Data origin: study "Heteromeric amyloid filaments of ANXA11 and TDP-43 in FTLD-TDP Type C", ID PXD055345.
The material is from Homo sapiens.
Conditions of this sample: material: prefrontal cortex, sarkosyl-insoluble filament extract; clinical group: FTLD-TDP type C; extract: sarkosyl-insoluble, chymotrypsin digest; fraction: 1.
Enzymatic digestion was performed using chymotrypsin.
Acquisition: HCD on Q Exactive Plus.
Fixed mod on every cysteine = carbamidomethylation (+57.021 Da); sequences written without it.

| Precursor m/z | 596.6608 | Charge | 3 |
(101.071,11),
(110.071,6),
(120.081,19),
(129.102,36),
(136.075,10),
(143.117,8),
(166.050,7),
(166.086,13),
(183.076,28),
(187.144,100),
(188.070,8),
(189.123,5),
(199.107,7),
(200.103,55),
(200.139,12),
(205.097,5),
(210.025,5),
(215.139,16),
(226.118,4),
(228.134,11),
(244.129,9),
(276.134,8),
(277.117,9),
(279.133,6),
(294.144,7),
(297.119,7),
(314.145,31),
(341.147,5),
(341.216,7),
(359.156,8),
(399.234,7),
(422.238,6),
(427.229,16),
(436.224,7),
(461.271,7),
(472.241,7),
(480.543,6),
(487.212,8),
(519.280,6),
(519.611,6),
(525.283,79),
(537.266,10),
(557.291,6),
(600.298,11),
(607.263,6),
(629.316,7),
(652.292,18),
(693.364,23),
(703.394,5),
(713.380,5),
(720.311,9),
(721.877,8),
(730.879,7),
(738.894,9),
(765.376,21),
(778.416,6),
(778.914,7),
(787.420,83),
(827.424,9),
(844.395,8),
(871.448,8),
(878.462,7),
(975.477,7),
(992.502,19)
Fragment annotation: y2 +GL 189.12 | y5 +GSK 461.27 | y7 +EL 703.39 | y13^2+ 738.89 | y14^2+ +P 787.42 | y14^3+ 525.28 | b2 +TI 215.14 | y14-H2O^2+ 778.42 | y14-NH3^2+ 778.91 | a2 187.14
Leading candidate: TIPTCRKLDELGSKGL, highly likely
Mods: only the fixed ones
Elemental formula: C76H134N22O25S
Source protein: Claudin-11 (CLDN11, O75508)
Protein's organism: Homo sapiens
Precursor neutral mass: 1786.961 Da